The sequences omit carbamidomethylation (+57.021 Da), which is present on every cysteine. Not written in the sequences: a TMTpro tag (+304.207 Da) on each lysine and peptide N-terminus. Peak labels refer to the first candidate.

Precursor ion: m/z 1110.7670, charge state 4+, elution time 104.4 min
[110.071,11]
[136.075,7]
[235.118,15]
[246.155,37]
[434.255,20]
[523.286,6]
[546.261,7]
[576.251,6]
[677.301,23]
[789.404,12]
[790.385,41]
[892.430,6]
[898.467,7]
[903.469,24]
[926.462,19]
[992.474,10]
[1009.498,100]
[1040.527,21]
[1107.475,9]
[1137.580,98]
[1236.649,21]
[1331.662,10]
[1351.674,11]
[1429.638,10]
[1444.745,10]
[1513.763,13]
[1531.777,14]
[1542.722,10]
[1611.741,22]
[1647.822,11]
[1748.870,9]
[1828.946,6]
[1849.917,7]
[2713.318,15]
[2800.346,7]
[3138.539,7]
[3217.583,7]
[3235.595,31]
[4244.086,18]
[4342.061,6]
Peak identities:
| m/z | ion |
|---|---|
| 110.071 | imm H |
| 136.075 | imm Y |
| 235.118 | int. PH |
| 246.155 | y_2 |
| 434.255 | b_1 |
| 523.286 | int. PPQLS |
| 546.261 | y_5 |
| 677.301 | y_6 |
| 789.404 | b_5 |
| 790.385 | y_7 |
| 898.467 | a_6 |
| 903.469 | y_8 |
| 926.462 | b_6 |
| 1009.498 | b_7-H3PO4 |
| 1040.527 | y_9 |
| 1107.475 | b_7 |
| 1137.580 | y_10 |
| 1236.649 | y_11 |
| 1331.662 | b_10-H3PO4 |
| 1351.674 | y_12 |
| 1429.638 | b_10 |
| 1444.745 | b_11-H3PO4 |
| 1531.777 | b_12-H3PO4 |
| 1542.722 | b_11 |
| 1611.741 | b_12-H2O |
| 1647.822 | y_16-H3PO4 |
| 1748.870 | y_17-H3PO4 |
| 1828.946 | b_15-H3PO4 |
| 1849.917 | y_18-H3PO4 |
| 2713.318 | y_26-H3PO4 |
| 2800.346 | y_27-H3PO4 |
| 3138.539 | y_30-H3PO4 |
| 3235.595 | y_31-H3PO4 |
Suggested sequence: EPSGNHT(+79.97)PPQLSPSLSQSTYTTGGS(+79.97)LDVPHIIMQGDAR [favoured]; alternatively EPSGNHT(+79.97)PPQLSPSLSQSTYTT(+79.97)GGSLDVPHIIMQGDAR [outside chance]
The site of the modification is ambiguous.

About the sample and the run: Taxon: Rattus norvegicus. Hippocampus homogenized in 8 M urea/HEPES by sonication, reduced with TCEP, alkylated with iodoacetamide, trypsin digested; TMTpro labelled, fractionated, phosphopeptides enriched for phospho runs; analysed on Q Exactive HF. The sample: material: hippocampus; time: young adult (8 weeks old at start); extract: phosphopeptide enrichment; tmt mix: ethanol gavage and water gavage rats; fraction: 3. Enzyme used for proteolysis: trypsin. The mass spectrometer used for acquisition was Q Exactive HF.